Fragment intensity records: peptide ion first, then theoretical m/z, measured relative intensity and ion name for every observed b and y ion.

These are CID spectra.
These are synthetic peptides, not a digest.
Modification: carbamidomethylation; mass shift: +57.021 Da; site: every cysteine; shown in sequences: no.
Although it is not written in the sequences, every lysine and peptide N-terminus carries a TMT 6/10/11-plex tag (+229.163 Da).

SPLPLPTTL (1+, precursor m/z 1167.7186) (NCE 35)
[
414.255; 1 = b2
431.250; 12 = y4
527.339; 50 = b3
624.392; 8 = b4
641.387; 25 = y6
737.476; 100 = b5
754.471; 3 = y7
834.529; 2 = b6
851.524; 43 = y8
935.576; 16 = b7
1036.624; 22 = b8
]

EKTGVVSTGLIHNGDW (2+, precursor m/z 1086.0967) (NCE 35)
[
359.213; 1 = b1
628.247; 15 = y5
630.882; 3 = b8++
659.393; 11 = b9++
716.471; 25 = b2
741.331; 5 = y6
772.477; 17 = b11++
817.518; 2 = b3
841.006; 21 = b12++
854.416; 3 = y7
874.540; 3 = b4
898.028; 19 = b13++
906.994; 3 = y15++
911.437; 6 = y8
926.538; 12 = b14++
973.608; 14 = b5
984.052; 100 = b15++
1012.485; 8 = y9
1072.677; 10 = b6
1099.517; 4 = y10
1159.709; 5 = b7
1198.585; 3 = y11
1260.756; 4 = b8
1317.778; 3 = b9
1354.675; 2 = y13
1430.862; 21 = b10
1455.723; 2 = y14
1543.946; 30 = b11
1812.981; 1 = y15
]

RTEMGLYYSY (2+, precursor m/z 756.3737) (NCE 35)
[
269.113; 5 = y2
386.271; 2 = b1
402.715; 4 = b5++
432.177; 2 = y3
459.257; 9 = b6++
487.319; 1 = b2
540.789; 46 = b7++
595.240; 2 = y4
616.362; 30 = b3
622.321; 48 = b8++
665.837; 100 = b9++
804.424; 4 = b5
896.386; 1 = y7
917.508; 16 = b6
1025.428; 1 = y8
1080.571; 27 = b7
1243.634; 9 = b8
1330.666; 2 = b9
]

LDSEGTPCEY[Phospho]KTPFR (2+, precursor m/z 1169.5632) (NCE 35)
[
458.281; 4 = b2
674.356; 2 = b4
832.425; 3 = b6
940.926; 3 = y13++
1089.508; 2 = b8
1120.575; 100 = y6
1218.551; 1 = b9
1506.701; 3 = y9
1664.771; 2 = y11
1880.845; 3 = y13
]

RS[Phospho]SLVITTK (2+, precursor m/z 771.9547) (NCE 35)
[
376.276; 38 = y1
377.197; 12 = b4++
386.271; 21 = b1
395.765; 2 = y5++
426.731; 2 = b5++
477.323; 12 = y2
533.797; 1 = b7++
578.371; 30 = y3
579.323; 7 = y8++
584.320; 100 = b8++
640.302; 3 = b3
691.455; 45 = y4
753.386; 41 = b4
790.524; 17 = y5
852.454; 19 = b5
903.608; 10 = y6
965.538; 24 = b6
990.640; 22 = y7
1157.638; 9 = y8
1167.634; 4 = b8
]

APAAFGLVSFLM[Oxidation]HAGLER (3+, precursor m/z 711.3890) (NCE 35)
[
273.156; 1 = y5++
301.207; 7 = b1
304.162; 7 = y2
341.685; 7 = y6++
398.260; 1 = b2
415.203; 13 = y7++
417.246; 8 = y3
469.297; 5 = b3
471.745; 6 = y8++
474.267; 48 = y4
540.334; 31 = b4
545.304; 63 = y5
588.795; 44 = y10++
638.329; 26 = y11++
682.363; 77 = y6
687.403; 30 = b5
694.871; 13 = y12++
744.424; 100 = b6
794.431; 18 = b13++
829.398; 87 = y7
832.435; 4 = y15++
857.508; 54 = b7
858.461; 37 = b15++
867.953; 2 = y16++
915.003; 24 = b16++
916.480; 33 = y17++
942.483; 35 = y8
956.577; 34 = b8
979.524; 42 = b17++
1043.609; 14 = b9
1089.551; 23 = y9
1176.583; 43 = y10
1190.677; 4 = b10
1275.651; 11 = y11
1303.761; 6 = b11
1450.797; 5 = b12
]

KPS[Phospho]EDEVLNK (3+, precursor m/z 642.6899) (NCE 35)
[
294.218; 56 = b1++
342.744; 2 = b2++
351.739; 3 = y4++
376.276; 18 = y1
426.243; 6 = b3++
473.774; 6 = y6++
490.319; 37 = y2
548.278; 100 = b5++
587.428; 21 = b1
603.403; 83 = y3
612.799; 68 = b6++
621.794; 13 = y8++
662.333; 37 = b7++
670.321; 25 = y9++
684.481; 1 = b2
702.471; 24 = y4
718.876; 35 = b8++
775.897; 11 = b9++
831.514; 47 = y5
851.479; 2 = b3
946.541; 7 = y6
1075.583; 10 = y7
1224.591; 1 = b6
1242.582; 9 = y8
1323.660; 1 = b7
1339.634; 5 = y9
]

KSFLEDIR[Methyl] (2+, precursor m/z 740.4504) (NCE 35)
[
302.219; 55 = y2
417.246; 2 = y3
532.331; 2 = b5++
587.428; 4 = b1
589.845; 17 = b6++
646.387; 7 = b7++
674.460; 1 = b2
821.529; 1 = b3
893.473; 3 = y7
934.613; 2 = b4
1063.655; 5 = b5
1178.682; 100 = b6
1291.766; 3 = b7
]

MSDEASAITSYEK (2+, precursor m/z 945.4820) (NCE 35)
[
361.211; 11 = b1
376.276; 29 = y1
448.243; 9 = b2
505.318; 16 = y2
563.270; 100 = b3
564.311; 11 = y8++
664.351; 6 = y10++
668.382; 20 = y3
692.312; 42 = b4
755.414; 35 = y4
763.349; 29 = b5
850.381; 27 = b6
856.461; 71 = y5
921.419; 38 = b7
969.545; 31 = y6
1034.503; 51 = b8
1040.583; 25 = y7
1127.615; 38 = y8
1135.550; 17 = b9
1198.652; 40 = y9
1222.582; 6 = b10
1327.694; 82 = y10
1385.646; 4 = b11
1442.721; 10 = y11
1514.688; 27 = b12
1529.753; 25 = y12
]